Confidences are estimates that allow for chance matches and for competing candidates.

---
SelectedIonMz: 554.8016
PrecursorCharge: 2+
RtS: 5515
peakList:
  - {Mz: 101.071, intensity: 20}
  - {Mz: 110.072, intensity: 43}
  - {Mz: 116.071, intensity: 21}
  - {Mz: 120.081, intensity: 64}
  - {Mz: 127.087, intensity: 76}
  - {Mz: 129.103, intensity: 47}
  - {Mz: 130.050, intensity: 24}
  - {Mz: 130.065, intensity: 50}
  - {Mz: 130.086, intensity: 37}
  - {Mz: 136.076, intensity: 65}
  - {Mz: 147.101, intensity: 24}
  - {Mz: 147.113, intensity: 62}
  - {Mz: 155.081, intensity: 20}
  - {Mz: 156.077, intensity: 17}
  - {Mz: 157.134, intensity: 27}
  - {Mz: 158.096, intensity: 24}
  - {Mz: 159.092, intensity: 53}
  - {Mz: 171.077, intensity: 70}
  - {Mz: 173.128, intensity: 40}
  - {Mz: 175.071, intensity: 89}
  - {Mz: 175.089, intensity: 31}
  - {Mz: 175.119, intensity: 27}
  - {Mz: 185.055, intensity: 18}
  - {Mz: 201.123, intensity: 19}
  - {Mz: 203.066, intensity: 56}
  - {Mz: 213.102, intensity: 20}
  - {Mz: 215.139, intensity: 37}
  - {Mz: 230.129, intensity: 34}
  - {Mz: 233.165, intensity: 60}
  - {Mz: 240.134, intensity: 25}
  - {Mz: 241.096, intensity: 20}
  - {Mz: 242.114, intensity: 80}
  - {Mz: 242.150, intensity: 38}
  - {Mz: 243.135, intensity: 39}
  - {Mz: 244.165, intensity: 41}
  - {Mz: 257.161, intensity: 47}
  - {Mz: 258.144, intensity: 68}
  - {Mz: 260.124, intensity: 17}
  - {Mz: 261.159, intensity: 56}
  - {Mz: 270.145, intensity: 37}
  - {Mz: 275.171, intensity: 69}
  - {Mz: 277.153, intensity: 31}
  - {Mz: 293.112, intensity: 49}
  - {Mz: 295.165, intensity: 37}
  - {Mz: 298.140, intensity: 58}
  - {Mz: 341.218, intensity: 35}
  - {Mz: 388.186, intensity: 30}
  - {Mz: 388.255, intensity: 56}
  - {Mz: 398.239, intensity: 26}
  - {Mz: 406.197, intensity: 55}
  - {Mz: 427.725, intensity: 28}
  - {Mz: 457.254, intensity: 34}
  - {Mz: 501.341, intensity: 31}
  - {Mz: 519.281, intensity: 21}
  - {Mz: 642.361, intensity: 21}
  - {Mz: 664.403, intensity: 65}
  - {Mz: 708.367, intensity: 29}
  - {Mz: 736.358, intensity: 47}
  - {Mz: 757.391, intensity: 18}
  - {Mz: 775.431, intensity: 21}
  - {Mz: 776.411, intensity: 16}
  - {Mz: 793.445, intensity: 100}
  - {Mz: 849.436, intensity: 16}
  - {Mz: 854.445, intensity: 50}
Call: DSIEYLLQK
Conf.: 99%
PTMs: none
Formula: C50H81N11O17
Precursor mass error: +6.7 ppm
Explained intensity: 39%
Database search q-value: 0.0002
Species: Chlamydomonas reinhardtii
Peak assignments: immonium Q = 101.071, y1-18 = 129.103, y1-17 = 130.086, immonium Y = 136.076, y1 = 147.113, a2 = 175.071, b2-18 = 185.055, b2 = 203.066, y2-18 = 257.161, y2-17 = 258.144, y2 = 275.171, b3-18 = 298.140, internal IEY-18 = 388.186, y3 = 388.255, internal IEY = 406.197, y4 = 501.341, internal IEYL = 519.281, y5 = 664.403, y6-18 = 775.431, y6 = 793.445

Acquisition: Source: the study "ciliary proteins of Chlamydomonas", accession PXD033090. Organism of origin: Chlamydomonas reinhardtii. Sample details: strain: 21gr (CC-1690, mt+); genotype: wild type; material: cilia. Enzyme used for proteolysis: trypsin. MS instrument: Q Exactive HF | fragmentation: HCD.